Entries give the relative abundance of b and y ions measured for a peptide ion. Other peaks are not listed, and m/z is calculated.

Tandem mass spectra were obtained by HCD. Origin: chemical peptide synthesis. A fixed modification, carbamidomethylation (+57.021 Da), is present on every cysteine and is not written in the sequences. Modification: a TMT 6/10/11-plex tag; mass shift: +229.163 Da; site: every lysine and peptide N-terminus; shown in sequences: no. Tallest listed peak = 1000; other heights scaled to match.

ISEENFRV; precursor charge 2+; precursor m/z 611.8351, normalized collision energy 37
343.254 <600> (b1)
421.256 <100> (y3)
430.286 <300> (b2)
535.299 <400> (y4)
553.296 <600> (b7(2+))
559.329 <700> (b3)
664.341 <300> (y5)
688.371 <900> (b4)
802.414 <1000> (b5)
880.416 <700> (y7)
949.483 <300> (b6)

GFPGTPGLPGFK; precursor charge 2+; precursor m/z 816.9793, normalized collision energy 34
287.192 <220> (b1)
376.276 <190> (y1)
434.260 <760> (b2)
472.792 <40> (y7(2+))
523.344 <40> (y2)
531.313 <20> (b3)
580.366 <40> (y3)
588.334 <80> (b4)
600.353 <60> (y10(2+))
673.887 <30> (y11(2+))
677.418 <1000> (y4)
689.382 <390> (b5)
786.435 <10> (b6)
790.502 <50> (y5)
843.456 <90> (b7)
847.524 <40> (y6)
944.577 <430> (y7)
956.540 <260> (b8)
1045.624 <30> (y8)
1102.646 <30> (y9)
1110.615 <20> (b10)
1199.699 <270> (y10)
1257.683 <20> (b11)
1346.767 <10> (y11)

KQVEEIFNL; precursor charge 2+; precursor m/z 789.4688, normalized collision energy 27
246.145 <100> (y2)
393.213 <90> (y3)
472.302 <90> (b4(2+))
506.297 <10> (y4)
536.824 <370> (b5(2+))
587.428 <30> (b1)
593.366 <840> (b6(2+))
666.900 <950> (b7(2+))
723.922 <1000> (b8(2+))
814.555 <30> (b3)
943.598 <30> (b4)
1072.640 <60> (b5)
1185.724 <90> (b6)
1332.793 <50> (b7)

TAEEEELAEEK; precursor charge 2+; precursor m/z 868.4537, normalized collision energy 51
331.218 <1000> (b1)
376.276 <260> (y1)
402.255 <560> (b2)
505.318 <100> (y2)
531.298 <670> (b3)
634.361 <40> (y3)
660.340 <480> (b4)
705.398 <30> (y4)
789.383 <330> (b5)
818.482 <10> (y5)
918.425 <170> (b6)
1031.509 <20> (b7)

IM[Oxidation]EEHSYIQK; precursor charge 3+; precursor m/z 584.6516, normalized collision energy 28
252.671 <20> (y2(2+))
309.213 <70> (y3(2+))
343.254 <20> (b1)
376.276 <400> (y1)
390.744 <20> (y4(2+))
434.260 <30> (y5(2+))
443.221 <570> (b5(2+))
486.737 <820> (b6(2+))
490.290 <10> (b2)
502.790 <130> (y6(2+))
504.334 <1000> (y2)
567.311 <190> (y7(2+))
568.268 <590> (b7(2+))
617.418 <600> (y3)
619.332 <150> (b3)
624.810 <390> (b8(2+))
688.840 <100> (b9(2+))
748.375 <150> (b4)
780.482 <300> (y4)
867.514 <240> (y5)
885.434 <70> (b5)

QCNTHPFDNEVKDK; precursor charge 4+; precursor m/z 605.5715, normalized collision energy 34
358.229 <16> (b1)
376.276 <94> (y1)
424.784 <62> (y3(2+))
435.708 <219> (b5(2+))
474.318 <109> (y4(2+))
484.234 <16> (b6(2+))
491.303 <31> (y2)
517.292 <406> (y9(3+))
518.259 <31> (b2)
538.839 <47> (y5(2+))
557.769 <16> (b7(2+))
562.979 <16> (y10(3+))
595.861 <234> (y6(2+))
615.282 <62> (b8(2+))
632.302 <94> (b3)
653.374 <281> (y7(2+))
682.003 <31> (b13(3+))
688.019 <16> (y13(3+))
726.909 <250> (y8(2+))
733.350 <312> (b4)
736.825 <31> (b10(2+))
775.435 <1000> (y9(2+))
870.409 <219> (b5)

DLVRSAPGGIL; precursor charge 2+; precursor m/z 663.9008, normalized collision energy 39
132.102 <220> (y1)
245.186 <140> (y2)
302.207 <20> (y3)
345.197 <840> (b1)
400.745 <320> (b5(2+))
436.264 <240> (b6(2+))
456.282 <590> (y5)
458.281 <510> (b2)
484.790 <110> (b7(2+))
513.301 <240> (b8(2+))
527.319 <120> (y6)
541.811 <1000> (b9(2+))
557.350 <490> (b3)
598.353 <350> (b10(2+))
614.351 <30> (y7)
713.451 <60> (b4)
770.452 <80> (y8)
800.483 <50> (b5)
869.520 <220> (y9)
871.520 <90> (b6)
982.604 <530> (y10)
1025.594 <30> (b8)
1082.616 <200> (b9)
1195.700 <30> (b10)

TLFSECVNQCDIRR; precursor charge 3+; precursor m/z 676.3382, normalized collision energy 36
175.119 <895> (y1)
280.169 <63> (y4(2+))
331.218 <326> (b1)
360.185 <74> (y5(2+))
424.214 <84> (y6(2+))
444.304 <632> (y3)
481.235 <126> (y7(2+))
530.769 <105> (y8(2+))
559.331 <74> (y4)
591.370 <653> (b3)
610.785 <368> (y9(2+))
675.306 <53> (y10(2+))
678.402 <442> (b4)
718.822 <105> (y11(2+))
719.362 <116> (y5)
792.355 <221> (y12(2+))
807.445 <1000> (b5)
847.420 <53> (y6)
848.897 <232> (y13(2+))
926.948 <368> (b13(2+))
961.463 <105> (y7)
967.476 <642> (b6)
1060.532 <21> (y8)
1066.544 <179> (b7)
1180.587 <126> (b8)
1220.562 <21> (y9)
1308.646 <42> (b9)
1436.637 <11> (y11)
1583.703 <116> (y12)
1696.787 <21> (y13)

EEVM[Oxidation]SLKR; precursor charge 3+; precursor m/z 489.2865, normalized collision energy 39
175.119 <950> (y1)
266.692 <60> (y2(2+))
323.234 <410> (y3(2+))
359.213 <350> (b1)
366.750 <280> (y4(2+))
440.268 <20> (y5(2+))
488.255 <1000> (b2)
489.802 <100> (y6(2+))
532.377 <10> (y2)
554.323 <70> (y7(2+))
587.324 <580> (b3)
646.370 <110> (b7(2+))
732.493 <20> (y4)
734.359 <30> (b4)
821.391 <40> (b5)

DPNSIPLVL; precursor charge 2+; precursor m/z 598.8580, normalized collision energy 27
132.102 <10> (y1)
231.170 <150> (y2)
345.197 <20> (b1)
441.307 <410> (y4)
556.293 <10> (b3)
643.325 <160> (b4)
756.409 <1000> (b5)
853.462 <10> (b6)
966.546 <270> (b7)
1065.614 <20> (b8)

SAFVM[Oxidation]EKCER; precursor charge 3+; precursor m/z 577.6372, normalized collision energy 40
175.119 <750> (y1)
304.162 <100> (y2)
317.202 <310> (b1)
388.239 <600> (b2)
411.229 <270> (y4(2+))
464.192 <90> (y3)
475.750 <120> (y5(2+))
535.308 <1000> (b3)
634.376 <420> (b4)
714.375 <30> (b8(2+))
778.896 <30> (b9(2+))
781.412 <40> (b5)
821.450 <50> (y4)
950.493 <50> (y5)
1196.596 <30> (y7)

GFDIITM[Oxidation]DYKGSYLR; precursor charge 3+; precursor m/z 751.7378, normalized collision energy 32
175.119 <300> (y1)
549.287 <300> (b3)
558.324 <1000> (y7(2+))
662.371 <200> (b4)
775.455 <100> (b5)
852.963 <100> (y12(2+))

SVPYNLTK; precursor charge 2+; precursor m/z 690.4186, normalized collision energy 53
317.202 <1000> (b1)
376.276 <150> (y1)
416.271 <220> (b2)
477.323 <100> (y2)
513.323 <10> (b3)
590.407 <30> (y3)
676.387 <10> (b4)
704.450 <20> (y4)
790.430 <10> (b5)

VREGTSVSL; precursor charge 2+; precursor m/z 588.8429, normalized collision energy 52
132.102 <1000> (y1)
219.134 <610> (y2)
329.239 <810> (b1)
336.206 <110> (b4(2+))
386.729 <120> (b5(2+))
430.245 <220> (b6(2+))
479.780 <30> (b7(2+))
485.340 <130> (b2)
614.382 <50> (b3)
671.404 <50> (b4)
772.451 <150> (b5)
859.484 <100> (b6)